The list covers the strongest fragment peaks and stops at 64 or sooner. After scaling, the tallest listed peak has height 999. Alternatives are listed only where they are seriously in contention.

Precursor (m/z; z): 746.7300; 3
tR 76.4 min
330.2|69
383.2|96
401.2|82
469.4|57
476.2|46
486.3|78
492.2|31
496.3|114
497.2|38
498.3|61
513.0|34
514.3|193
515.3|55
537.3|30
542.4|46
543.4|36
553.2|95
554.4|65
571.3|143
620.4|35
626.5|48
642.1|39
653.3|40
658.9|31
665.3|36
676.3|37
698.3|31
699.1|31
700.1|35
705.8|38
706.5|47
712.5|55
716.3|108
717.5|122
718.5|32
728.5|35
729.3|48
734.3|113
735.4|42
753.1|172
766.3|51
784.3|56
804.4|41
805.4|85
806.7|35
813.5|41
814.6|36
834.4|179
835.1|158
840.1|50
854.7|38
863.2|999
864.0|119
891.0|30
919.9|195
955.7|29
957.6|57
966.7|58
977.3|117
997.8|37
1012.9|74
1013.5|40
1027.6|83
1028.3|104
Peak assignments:
y5 653.3
y12++ 717.5
y13++ +A 753.1
y14++ +Y 834.4
y15++ +G 863.2
y16++ +L 919.9
y17++ +N(+0.98) 977.3
y18++ +T 1027.6
b4 401.2
b5 +L 514.3
b6 +G 571.3
b7 +Y 734.3
b8 +A 805.4
y4-NH3 537.3
b4-H2O 383.2
b5-H2O 496.3
b6-H2O 553.2
b7-H2O 716.3
b10-H2O 1013.5
b5 isotope 515.3
b7 isotope 735.4
Candidates:
* ALTN(+0.98)LGYAPEQIAEIVEHIR, 95%
Modifications: deamidation on N4 | Calculated monoisotopic mass: 2237.1692 Da | Precursor error: -0.5 ppm | Matched intensity: 59% | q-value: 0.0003 | Organism: Cutibacterium granulosum | Neutral mass: 2237.168 Da | Stretches of unproven order: A1-L2, P9-I15, V16-R20

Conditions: The sample was taken from Cutibacterium granulosum DSM 20700. Digestion was done with trypsin. The peptide ions were fragmented by CID; the mass spectrometer was Orbitrap Fusion Lumos. Low-resolution MS/MS; allow 0.5 m/z on fragment masses.